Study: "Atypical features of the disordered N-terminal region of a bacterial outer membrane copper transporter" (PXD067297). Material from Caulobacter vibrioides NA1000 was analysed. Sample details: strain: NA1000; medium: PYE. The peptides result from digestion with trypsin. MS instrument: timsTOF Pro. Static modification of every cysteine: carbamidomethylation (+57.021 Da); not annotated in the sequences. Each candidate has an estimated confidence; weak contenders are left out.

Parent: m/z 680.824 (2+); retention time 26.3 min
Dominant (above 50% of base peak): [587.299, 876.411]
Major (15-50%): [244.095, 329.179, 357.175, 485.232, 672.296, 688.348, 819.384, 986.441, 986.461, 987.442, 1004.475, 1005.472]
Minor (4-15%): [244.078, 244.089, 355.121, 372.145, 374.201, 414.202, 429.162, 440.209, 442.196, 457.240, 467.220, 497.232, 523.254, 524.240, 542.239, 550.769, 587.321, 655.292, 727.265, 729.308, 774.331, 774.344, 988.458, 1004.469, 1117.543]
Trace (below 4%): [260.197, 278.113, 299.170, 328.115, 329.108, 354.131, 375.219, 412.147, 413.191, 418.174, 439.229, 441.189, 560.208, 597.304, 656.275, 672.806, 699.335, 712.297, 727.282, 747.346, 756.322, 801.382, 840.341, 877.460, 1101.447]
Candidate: AGDIQGMTPDDIK
Conf.: 0.99
Alternative assignments: none
Modified residues: none
Molecular formula: C56H93N15O22S
Calculated monoisotopic mass: 1359.6340 Da
Explained intensity: 63%
Cleavages seen: 8 of 12
Residues whose order the peaks leave open: A1-D3, P9-D10, I12-K13
What each peak is: 244.095 [b3] | 260.197 [y2] | 299.170 [internal-IQG] | 328.115 [internal-PDD] | 329.179 [a4] | 357.175 [b4] | 375.219 [y3] | 418.174 [internal-QGMT] | 429.162 [internal-TPDD] | 457.240 [a5] | 467.220 [b5-H2O] | 485.232 [b5] | 524.240 [b6-H2O] | 550.769 [y10-NH3^2+] | 587.299 [y5] | 655.292 [b7-H2O] | 656.275 [b7-NH3] | 688.348 [y6] | 756.322 [b8-H2O] | 774.344 [b8] | 801.382 [y7-H2O] | 819.384 [y7] | 876.411 [y8] | 986.461 [y9-H2O] | 987.442 [y9-NH3] | 1004.469 [y9] | 1101.447 [b11] | 1117.543 [y10]